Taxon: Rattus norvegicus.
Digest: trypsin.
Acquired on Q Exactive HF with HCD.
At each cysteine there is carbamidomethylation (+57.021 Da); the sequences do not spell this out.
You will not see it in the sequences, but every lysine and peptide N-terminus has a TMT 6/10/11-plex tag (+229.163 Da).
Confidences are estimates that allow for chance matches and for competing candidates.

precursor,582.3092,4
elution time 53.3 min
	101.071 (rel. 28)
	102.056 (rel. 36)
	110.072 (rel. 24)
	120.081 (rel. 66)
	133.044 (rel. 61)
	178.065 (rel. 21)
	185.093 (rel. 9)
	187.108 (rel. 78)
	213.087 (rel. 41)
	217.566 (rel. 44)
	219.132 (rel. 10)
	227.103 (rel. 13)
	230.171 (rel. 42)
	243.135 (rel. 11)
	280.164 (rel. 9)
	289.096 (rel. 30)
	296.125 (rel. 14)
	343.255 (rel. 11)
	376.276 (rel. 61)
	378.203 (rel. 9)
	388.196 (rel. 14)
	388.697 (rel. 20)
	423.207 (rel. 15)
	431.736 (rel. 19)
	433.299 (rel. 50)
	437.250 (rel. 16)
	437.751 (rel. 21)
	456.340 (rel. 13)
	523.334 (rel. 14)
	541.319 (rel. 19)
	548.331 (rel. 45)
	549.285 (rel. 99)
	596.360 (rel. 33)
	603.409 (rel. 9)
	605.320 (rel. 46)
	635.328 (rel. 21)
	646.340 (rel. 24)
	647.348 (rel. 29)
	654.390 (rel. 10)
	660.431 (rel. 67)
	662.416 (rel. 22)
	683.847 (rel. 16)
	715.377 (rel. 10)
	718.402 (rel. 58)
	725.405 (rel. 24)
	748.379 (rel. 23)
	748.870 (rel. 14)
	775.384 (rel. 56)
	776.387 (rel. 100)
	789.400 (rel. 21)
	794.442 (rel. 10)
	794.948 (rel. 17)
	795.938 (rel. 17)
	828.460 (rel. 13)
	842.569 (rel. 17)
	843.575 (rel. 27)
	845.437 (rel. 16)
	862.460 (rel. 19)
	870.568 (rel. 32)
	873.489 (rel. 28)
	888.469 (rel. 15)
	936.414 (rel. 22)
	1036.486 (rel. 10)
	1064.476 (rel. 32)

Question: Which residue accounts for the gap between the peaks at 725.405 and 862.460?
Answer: It works out to 137.055, which fits histidine (H) (residue mass 137.059).

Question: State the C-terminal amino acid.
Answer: That is lysine (K).

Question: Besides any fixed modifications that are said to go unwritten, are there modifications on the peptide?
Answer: Yes, it is modified: oxidation on M1.

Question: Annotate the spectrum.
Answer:
ion	m/z
y1+ +K	376.276
y3+ +GY	596.360
y4+ +E	725.405
y5+ +H	862.460
y5++	431.736
y9++	683.847
y10++ +E	748.379
b3+ +M[+15.9949]LD	605.320
b4+ +L	718.402
y5-NH3+	845.437
b3-CH4SO+	541.319
imm E	102.056
imm H	110.072
imm F	120.081
intact tag	230.171

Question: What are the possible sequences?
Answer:
* M[+15.9949]LDLLEDFLEHEGYK [high]
Probable co-eluting peptide: LLFGPLPDLDGK (3+, m/z 581.69): y2+ 433.299, b2+ 456.340, b3+ 603.409, b4+ 660.431, b6+ 870.568, y6+ 873.489